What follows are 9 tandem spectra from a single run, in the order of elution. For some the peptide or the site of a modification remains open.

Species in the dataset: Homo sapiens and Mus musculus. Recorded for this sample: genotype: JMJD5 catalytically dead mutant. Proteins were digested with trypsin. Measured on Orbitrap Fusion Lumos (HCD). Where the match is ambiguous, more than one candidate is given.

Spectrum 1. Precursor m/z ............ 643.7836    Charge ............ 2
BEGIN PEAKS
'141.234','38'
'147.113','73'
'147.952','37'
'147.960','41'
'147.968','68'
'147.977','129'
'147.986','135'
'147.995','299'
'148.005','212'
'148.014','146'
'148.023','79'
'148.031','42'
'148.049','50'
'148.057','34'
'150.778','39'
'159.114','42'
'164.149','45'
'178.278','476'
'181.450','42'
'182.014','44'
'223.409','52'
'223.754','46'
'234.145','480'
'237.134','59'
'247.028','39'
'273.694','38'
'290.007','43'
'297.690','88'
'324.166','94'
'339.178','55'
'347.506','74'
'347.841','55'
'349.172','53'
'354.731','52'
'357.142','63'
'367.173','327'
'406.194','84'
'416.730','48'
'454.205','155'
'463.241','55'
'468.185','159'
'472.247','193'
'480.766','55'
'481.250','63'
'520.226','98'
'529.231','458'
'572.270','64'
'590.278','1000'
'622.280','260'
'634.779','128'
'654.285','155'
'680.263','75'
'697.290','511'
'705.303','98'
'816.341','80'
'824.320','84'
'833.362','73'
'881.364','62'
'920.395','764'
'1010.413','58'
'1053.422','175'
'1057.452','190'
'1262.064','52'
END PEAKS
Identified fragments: 590.278 y6 | 920.395 y9 | 697.290 b6 | 234.145 y2 | 529.231 y10²⁺ | 367.173 b3 | 1057.452 y10 | 1053.422 b10 | 468.185 int. HSQD | 454.205 b4 | 634.779 prec-H2O²⁺ | 520.226 y10-H2O²⁺ | 705.303 y7 | 324.166 int. VHS | 406.194 y4 | 816.341 y8-NH3 | 680.263 b6-NH3 | 833.362 y8 | 147.113 y1 | 572.270 y6-H2O | 357.142 int. DPSG | 237.134 int. VH | 339.178 a3 | 349.172 y3
Best hit: (carb)-SVHSQDPSGDSK
Probability: 75%

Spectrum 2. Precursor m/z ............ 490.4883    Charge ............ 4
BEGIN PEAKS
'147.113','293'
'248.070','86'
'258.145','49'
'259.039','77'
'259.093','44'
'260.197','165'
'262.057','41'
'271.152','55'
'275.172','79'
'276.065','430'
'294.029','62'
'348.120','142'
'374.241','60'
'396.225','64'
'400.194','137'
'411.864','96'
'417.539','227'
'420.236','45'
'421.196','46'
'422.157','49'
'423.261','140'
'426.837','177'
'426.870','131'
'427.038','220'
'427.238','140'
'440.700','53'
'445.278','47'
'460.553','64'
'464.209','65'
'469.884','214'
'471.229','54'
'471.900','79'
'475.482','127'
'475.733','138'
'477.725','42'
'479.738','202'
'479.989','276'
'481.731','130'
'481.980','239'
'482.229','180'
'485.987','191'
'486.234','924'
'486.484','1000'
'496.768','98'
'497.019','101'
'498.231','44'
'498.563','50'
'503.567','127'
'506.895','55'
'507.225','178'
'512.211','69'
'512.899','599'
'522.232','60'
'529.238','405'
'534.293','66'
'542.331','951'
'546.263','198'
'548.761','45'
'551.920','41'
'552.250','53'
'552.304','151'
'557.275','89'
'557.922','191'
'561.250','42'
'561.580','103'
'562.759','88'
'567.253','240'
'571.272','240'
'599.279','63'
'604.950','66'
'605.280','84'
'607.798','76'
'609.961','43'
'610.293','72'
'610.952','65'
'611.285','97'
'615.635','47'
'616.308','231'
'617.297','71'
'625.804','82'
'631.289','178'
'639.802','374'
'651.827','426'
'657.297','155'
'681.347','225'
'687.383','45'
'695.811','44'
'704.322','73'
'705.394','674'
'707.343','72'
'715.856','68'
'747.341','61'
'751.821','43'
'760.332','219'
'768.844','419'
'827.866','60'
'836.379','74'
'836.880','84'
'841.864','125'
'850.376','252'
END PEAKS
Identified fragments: 486.484 prec-NH3⁴⁺+i | 486.234 prec-NH3⁴⁺ | 512.899 b12³⁺ | 651.827 y10²⁺ | 768.844 b12²⁺ | 529.238 b4 | 639.802 b10²⁺ | 147.113 y1 | 850.376 b13²⁺ | 571.272 b9²⁺ | 567.253 b13³⁺ | 616.308 y9²⁺ | 681.347 y5 | 760.332 b12-NH3²⁺ | 469.884 b11³⁺ | 485.987 prec-H2O⁴⁺ | 631.289 b10-NH3²⁺ | 260.197 y2 | 657.297 b5 | 552.304 y4 | 423.261 y3 | 400.194 b3 | 426.870 b10³⁺ | 841.864 b13-NH3²⁺ | 562.759 b9-NH3²⁺ | 836.880 y13-NH3²⁺+i | 605.280 b14³⁺+i | 607.798 y9-NH3²⁺ | 836.379 y13-NH3²⁺ | 704.322 b11²⁺ | 707.343 y11-NH3²⁺ | 512.211 b4-NH3 | 715.856 y11²⁺ | 534.293 y4-H2O | 604.950 b14³⁺ | 271.152 b2 | 552.250 int. REHE | 422.157 int. EEY | 615.635 y14³⁺ | 259.093 int. EE | 695.811 b11-NH3²⁺
Best hit: (carb)-AREEQAQREHEEYLK
Probability: 80%

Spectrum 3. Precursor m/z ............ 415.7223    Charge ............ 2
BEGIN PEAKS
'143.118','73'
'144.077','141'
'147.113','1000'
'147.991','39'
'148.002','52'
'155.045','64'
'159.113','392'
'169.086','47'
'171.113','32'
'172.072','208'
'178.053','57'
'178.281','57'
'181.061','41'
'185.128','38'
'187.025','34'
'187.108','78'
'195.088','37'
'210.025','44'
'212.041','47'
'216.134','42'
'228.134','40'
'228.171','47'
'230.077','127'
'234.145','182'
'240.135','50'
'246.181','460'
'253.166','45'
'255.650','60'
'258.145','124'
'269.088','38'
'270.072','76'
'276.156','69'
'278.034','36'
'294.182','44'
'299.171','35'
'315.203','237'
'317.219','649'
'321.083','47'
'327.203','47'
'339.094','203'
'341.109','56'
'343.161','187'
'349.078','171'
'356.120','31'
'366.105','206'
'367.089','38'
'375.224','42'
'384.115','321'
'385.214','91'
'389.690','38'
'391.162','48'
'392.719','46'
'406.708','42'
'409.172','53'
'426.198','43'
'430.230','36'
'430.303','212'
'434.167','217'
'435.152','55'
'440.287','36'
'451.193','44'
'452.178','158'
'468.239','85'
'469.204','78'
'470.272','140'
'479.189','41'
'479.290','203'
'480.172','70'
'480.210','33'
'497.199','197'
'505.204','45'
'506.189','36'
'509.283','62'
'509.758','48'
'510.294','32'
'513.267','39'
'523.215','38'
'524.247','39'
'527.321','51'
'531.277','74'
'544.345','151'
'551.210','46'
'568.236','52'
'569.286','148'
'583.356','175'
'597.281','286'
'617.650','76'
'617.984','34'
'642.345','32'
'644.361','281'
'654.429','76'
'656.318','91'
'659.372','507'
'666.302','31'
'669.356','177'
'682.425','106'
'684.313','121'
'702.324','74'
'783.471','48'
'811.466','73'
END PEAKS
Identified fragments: 147.113 y1 | 317.219 y3 | 659.372 y6 | 246.181 y2 | 384.115 b3-NH3 | 430.303 y4 | 172.072 b1 | 497.199 b4-NH3 | 343.161 int. DNI | 544.345 y5 | 144.077 a1 | 270.072 b2-NH3 | 568.236 b5-NH3 | 527.321 y5-NH3 | 228.171 y2-H2O | 269.088 b2-H2O | 299.171 int. NIA | 642.345 y6-NH3
Best hit: (carb)-QDNIAVK
Probability: 65%

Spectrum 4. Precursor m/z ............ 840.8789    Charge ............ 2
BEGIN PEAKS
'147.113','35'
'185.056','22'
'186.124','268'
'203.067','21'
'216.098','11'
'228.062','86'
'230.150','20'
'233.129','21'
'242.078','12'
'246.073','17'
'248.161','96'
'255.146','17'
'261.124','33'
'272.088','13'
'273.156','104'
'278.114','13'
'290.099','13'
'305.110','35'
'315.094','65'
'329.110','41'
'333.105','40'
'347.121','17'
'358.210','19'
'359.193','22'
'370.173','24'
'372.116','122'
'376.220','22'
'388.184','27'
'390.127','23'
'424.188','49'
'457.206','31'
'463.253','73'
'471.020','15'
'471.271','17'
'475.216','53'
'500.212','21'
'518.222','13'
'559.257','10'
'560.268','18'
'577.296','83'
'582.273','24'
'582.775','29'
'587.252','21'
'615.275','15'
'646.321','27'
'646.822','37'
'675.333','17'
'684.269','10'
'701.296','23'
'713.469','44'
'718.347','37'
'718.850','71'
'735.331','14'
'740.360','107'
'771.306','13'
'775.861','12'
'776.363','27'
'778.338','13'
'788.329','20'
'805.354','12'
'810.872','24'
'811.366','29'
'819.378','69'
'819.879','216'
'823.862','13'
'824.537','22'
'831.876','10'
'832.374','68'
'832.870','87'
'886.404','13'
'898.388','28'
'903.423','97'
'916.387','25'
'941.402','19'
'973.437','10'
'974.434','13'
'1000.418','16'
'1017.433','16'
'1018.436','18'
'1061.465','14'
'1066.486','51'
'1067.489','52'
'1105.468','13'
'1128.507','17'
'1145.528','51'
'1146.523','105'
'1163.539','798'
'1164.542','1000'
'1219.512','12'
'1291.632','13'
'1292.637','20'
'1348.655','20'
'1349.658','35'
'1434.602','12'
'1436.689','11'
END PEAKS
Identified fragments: 1164.542 y9+i | 1163.539 y9 | 186.124 int. GK | 372.116 b4-H2O | 740.360 y6 | 1146.523 y9-NH3 | 273.156 int. SGK | 903.423 y7 | 248.161 y2 | 832.870 prec-NH3²⁺+i | 228.062 b2-H2O | 577.296 y5 | 463.253 y4 | 832.374 prec-NH3²⁺ | 315.094 b3-H2O | 1067.489 y8+i | 1066.486 y8 | 1145.528 y9-H2O | 424.188 int. PYY | 333.105 b3 | 646.822 y10²⁺+i | 718.347 y12²⁺ | 305.110 a3 | 147.113 y1 | 261.124 int. PY | 582.775 y9²⁺+i | 388.184 int. DSGK | 646.321 y10²⁺ | 582.273 y9²⁺ | 390.127 b4 | 701.296 int. PYYYN | 185.056 int. DS-H2O | 359.193 y3-NH3 | 376.220 y3 | 203.067 int. DS | 587.252 int. PYYY | 500.212 b5-H2O | 233.129 int. PY-CO | 230.150 y2-H2O | 1292.637 y10+i | 788.329 int. PYYYNS | 1348.655 y11 | 358.210 y3-H2O | 941.402 b8 | 560.268 y5-NH3 | 255.146 int. SGK-H2O | 246.073 b2 | 615.275 b6 | 518.222 b5 | 278.114 int. YN | 778.338 b7 | 1291.632 y10 | 886.404 y7-NH3 | 775.861 y13²⁺ | 216.098 int. SQ | 831.876 prec-H2O²⁺
Best hit: (carb)-SDSGKPYYYNSQTK
Probability: 90%
Elemental formula: C73H105N19O27
Monoisotopic mass: 1679.7427 Da
Mass error: +0.3 ppm

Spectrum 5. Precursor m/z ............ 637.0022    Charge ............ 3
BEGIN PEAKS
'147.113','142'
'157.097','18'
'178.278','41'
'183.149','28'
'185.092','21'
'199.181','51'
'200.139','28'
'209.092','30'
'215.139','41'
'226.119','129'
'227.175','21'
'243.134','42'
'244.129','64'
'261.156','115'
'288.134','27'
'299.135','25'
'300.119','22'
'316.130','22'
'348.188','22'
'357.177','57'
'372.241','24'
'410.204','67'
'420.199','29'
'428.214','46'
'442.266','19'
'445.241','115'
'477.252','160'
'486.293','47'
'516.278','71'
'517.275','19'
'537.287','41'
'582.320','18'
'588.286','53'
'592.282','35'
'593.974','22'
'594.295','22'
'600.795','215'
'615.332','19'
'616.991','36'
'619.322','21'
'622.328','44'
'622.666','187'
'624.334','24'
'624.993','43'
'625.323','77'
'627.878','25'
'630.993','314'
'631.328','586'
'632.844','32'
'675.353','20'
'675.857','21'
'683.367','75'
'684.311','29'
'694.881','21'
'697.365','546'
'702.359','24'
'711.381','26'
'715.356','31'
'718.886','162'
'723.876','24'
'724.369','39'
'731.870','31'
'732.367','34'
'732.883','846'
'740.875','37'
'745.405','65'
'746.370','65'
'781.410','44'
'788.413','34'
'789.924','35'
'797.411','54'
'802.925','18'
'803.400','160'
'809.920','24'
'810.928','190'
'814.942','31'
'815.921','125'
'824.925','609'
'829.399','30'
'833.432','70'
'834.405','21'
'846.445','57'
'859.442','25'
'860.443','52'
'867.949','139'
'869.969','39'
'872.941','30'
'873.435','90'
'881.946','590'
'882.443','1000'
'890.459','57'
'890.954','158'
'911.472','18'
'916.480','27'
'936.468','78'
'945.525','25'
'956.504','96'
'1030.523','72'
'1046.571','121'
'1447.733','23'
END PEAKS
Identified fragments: 882.443 b15²⁺+i | 732.883 b12²⁺ | 824.925 b14²⁺ | 881.946 b15²⁺ | 631.328 prec-NH3³⁺ | 697.365 b11²⁺ | 630.993 prec-H2O³⁺ | 477.252 b7²⁺ | 147.113 y1 | 815.921 b14-H2O²⁺ | 261.156 y2 | 445.241 y4 | 956.504 y9 | 873.435 b15-NH3²⁺ | 936.468 b7-NH3 | 516.278 y5 | 746.370 y7 | 745.405 y13²⁺ | 244.129 y2-NH3 | 428.214 y4-NH3 | 781.410 b13²⁺ | 215.139 int. IT | 724.369 b12-NH3²⁺ | 632.844 b10²⁺ | 814.942 y14-NH3²⁺ | 872.941 b15-H2O²⁺ | 684.311 b5 | 420.199 b3 | 299.135 int. PSN | 624.334 b10-NH3²⁺ | 723.876 b12-H2O²⁺ | 1447.733 b12-NH3 | 348.188 y3 | 185.092 int. PS | 694.881 y12²⁺ | 157.097 int. PS-CO | 582.320 b9²⁺
Best hit: (carb)-GYRTYLRPITEAPSNK
Probability: 65%

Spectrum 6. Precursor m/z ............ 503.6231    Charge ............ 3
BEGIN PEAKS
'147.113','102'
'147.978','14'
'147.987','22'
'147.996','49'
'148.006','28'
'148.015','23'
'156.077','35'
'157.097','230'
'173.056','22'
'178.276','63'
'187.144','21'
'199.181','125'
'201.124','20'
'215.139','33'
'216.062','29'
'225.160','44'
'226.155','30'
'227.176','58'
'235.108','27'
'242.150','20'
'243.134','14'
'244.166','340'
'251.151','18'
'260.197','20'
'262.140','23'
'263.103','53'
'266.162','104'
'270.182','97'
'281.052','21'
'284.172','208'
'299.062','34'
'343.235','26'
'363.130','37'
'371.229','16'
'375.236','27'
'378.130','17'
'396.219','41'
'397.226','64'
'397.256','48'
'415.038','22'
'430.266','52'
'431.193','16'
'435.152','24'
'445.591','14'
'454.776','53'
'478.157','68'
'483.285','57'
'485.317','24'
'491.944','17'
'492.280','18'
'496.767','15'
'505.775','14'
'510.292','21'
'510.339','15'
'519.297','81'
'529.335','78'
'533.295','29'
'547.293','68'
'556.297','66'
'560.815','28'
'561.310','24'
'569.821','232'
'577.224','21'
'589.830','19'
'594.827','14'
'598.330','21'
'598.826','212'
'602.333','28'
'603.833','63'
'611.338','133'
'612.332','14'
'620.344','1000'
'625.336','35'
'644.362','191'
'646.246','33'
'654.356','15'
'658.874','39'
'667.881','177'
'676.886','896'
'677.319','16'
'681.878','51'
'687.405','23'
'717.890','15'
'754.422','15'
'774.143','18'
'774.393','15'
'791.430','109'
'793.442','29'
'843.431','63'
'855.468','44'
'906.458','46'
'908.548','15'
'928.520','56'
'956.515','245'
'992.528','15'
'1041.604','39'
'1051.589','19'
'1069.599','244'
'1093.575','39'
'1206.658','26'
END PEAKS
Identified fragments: 620.344 y11²⁺ | 676.886 y12²⁺ | 569.821 y10²⁺ | 157.097 b1 | 284.172 y2 | 667.881 y12-H2O²⁺ | 611.338 y11-H2O²⁺ | 199.181 int. LI-CO | 266.162 y2-H2O | 147.113 y1 | 270.182 b2 | 519.297 y9²⁺ | 227.176 int. LI | 454.776 y8²⁺ | 681.878 b12²⁺ | 397.256 y3 | 215.139 int. LT | 560.815 y10-H2O²⁺ | 343.235 a3 | 561.310 y10-NH3²⁺ | 187.144 int. LT-CO | 510.292 y9-H2O²⁺ | 251.151 int. IH | 371.229 b3 | 510.339 y4 | 908.548 y8
Best hit: (carb)-ILTTEGRNALIHK
Probability: 85%
Elemental formula: C65H113N21O20
Monoisotopic mass: 1507.8471 Da
Mass error: +0.3 ppm

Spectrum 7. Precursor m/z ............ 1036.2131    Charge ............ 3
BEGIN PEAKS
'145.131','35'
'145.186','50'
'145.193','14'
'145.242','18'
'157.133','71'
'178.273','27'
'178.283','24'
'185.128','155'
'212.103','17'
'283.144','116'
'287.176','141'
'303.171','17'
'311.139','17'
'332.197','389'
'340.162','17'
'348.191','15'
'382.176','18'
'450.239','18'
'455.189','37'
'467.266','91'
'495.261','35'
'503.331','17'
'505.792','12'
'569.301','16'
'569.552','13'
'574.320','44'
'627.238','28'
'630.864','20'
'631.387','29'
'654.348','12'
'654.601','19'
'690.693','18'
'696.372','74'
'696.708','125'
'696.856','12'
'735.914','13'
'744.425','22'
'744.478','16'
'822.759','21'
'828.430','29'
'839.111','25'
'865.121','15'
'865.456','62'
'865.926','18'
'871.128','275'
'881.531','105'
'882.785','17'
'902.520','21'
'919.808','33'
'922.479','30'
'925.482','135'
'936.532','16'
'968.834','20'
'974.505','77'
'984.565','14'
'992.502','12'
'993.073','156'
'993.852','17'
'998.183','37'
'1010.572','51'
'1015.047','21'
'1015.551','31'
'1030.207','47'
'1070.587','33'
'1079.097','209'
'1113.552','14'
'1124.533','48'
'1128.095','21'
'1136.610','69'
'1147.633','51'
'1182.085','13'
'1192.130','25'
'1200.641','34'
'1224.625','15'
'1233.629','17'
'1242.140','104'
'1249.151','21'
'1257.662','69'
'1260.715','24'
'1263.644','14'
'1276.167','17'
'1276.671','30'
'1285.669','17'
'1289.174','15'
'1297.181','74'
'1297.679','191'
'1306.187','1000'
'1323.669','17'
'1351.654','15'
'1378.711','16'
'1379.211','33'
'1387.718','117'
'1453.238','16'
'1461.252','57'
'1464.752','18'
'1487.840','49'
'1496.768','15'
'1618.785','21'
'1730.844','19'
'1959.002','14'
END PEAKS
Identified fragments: 1306.187 y22²⁺ | 332.197 b3 | 1079.097 y18²⁺ | 1297.679 y22-NH3²⁺ | 993.073 y16²⁺ | 185.128 b2 | 925.482 y23³⁺ | 1387.718 y23²⁺ | 283.144 int. FY-CO | 881.531 y7 | 467.266 a4 | 974.505 y24³⁺ | 1297.181 y22-H2O²⁺ | 157.133 a2 | 1257.662 y21²⁺ | 1136.610 y19²⁺ | 1461.252 y24²⁺ | 1147.633 y9 | 1010.572 y8 | 1487.840 y12 | 1030.207 prec-NH3³⁺ | 574.320 y9²⁺ | 998.183 y25³⁺ | 455.189 int. PNQD | 495.261 b4 | 1200.641 y20²⁺ | 1379.211 y23-NH3²⁺ | 1070.587 y18-NH3²⁺ | 631.387 y5 | 627.238 int. PNQDGD | 1192.130 y20-NH3²⁺ | 1260.715 y10 | 744.425 y12²⁺ | 1249.151 y21-NH3²⁺ | 1128.095 y19-NH3²⁺ | 1618.785 b14 | 630.864 y10²⁺ | 382.176 int. AFY | 503.331 y4 | 212.103 int. PN | 340.162 int. PNQ | 311.139 int. FY | 744.478 y6 | 1378.711 y23-H2O²⁺ | 936.532 y15²⁺ | 1496.768 y25²⁺ | 984.565 y16-NH3²⁺ | 1959.002 b17 | 735.914 y12-NH3²⁺ | 505.792 y8²⁺
Best hit: LAFYPNQDGDILRDQVLHEHIQRLSK selected as M+1
Probability: 99%
Elemental formula: C138H217N41O41
Monoisotopic mass: 3104.6156 Da

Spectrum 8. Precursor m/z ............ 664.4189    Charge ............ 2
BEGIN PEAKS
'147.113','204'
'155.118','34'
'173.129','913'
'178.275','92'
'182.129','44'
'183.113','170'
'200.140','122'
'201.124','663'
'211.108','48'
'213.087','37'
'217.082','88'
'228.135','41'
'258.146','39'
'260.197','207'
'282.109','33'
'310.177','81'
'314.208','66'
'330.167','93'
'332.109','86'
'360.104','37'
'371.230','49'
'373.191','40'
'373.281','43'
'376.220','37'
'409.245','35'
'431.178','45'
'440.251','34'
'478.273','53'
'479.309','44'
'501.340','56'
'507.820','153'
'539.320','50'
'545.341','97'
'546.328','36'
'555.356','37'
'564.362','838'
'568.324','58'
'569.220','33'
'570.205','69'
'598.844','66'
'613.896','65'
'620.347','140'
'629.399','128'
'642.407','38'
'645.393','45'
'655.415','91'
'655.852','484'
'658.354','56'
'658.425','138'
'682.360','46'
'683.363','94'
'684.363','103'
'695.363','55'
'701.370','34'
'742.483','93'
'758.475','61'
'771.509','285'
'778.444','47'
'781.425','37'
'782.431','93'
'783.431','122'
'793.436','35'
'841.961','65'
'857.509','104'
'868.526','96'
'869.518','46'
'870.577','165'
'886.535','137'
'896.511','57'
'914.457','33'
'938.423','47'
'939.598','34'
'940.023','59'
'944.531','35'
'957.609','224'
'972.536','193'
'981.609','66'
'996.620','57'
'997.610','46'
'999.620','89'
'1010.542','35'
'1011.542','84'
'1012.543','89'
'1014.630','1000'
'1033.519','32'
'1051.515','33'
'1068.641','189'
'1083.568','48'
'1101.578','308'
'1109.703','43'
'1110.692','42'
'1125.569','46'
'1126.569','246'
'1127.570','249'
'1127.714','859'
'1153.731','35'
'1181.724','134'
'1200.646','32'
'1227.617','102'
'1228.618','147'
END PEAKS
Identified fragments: 1014.630 y9 | 173.129 a2 | 1127.714 y10 | 564.362 y10²⁺ | 201.124 b2 | 771.509 y6 | 957.609 y8 | 260.197 y2 | 147.113 y1 | 1068.641 b10 | 183.113 b2-H2O | 870.577 y7 | 507.820 y9²⁺ | 658.425 y5 | 1181.724 b11 | 545.341 y4 | 655.415 prec-H2O²⁺ | 314.208 b3 | 613.896 y11²⁺ | 996.620 y9-H2O | 539.320 b6-H2O | 371.230 b4 | 997.610 y9-NH3 | 479.309 y8²⁺ | 1109.703 y10-H2O | 1110.692 y10-NH3 | 258.146 int. IGS | 555.356 y10-H2O²⁺ | 1153.731 a11 | 440.251 b5-H2O | 939.598 b9
Best hit: TVIGSVLLRELK
Probability: 99%
Elemental formula: C60H110N16O17
Monoisotopic mass: 1326.8235 Da
Mass error: -0.2 ppm

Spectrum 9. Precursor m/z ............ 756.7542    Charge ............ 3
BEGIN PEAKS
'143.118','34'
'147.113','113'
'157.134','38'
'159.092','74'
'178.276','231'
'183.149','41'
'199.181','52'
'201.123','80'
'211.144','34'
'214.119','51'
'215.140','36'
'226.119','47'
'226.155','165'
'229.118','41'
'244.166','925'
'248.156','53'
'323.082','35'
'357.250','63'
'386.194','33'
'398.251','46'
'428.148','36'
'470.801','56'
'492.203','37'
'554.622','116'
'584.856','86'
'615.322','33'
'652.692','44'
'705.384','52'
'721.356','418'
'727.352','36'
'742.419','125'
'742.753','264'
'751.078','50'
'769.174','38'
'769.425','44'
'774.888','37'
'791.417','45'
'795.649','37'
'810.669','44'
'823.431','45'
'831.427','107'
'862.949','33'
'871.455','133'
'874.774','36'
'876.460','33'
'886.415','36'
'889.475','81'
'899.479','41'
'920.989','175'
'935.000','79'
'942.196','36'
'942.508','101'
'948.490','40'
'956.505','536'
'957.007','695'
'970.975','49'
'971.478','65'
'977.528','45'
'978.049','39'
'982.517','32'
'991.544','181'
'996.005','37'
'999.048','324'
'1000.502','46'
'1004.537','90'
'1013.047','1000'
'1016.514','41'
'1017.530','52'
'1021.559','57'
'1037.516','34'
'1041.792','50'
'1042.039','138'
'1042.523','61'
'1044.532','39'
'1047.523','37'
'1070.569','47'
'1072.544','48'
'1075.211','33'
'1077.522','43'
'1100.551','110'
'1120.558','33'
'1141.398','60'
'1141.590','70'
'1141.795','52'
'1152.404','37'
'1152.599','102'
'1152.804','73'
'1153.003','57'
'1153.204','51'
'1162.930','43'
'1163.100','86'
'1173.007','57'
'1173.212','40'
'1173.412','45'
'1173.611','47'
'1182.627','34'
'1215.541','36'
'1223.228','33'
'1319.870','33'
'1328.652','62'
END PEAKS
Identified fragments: 1013.047 b18²⁺ | 244.166 y2 | 957.007 b17²⁺+i | 956.505 b17²⁺ | 920.989 b16²⁺ | 226.155 y2-H2O | 871.455 b15²⁺ | 147.113 y1 | 1100.551 b9 | 1004.537 b18-NH3²⁺ | 584.856 y11²⁺ | 159.092 W immonium | 357.250 y3 | 1328.652 b11 | 470.801 y9²⁺ | 751.078 prec-NH3³⁺ | 386.194 b2
Best hit: (carb)-WRILSATNDLDRVSAVALPK
Probability: 30%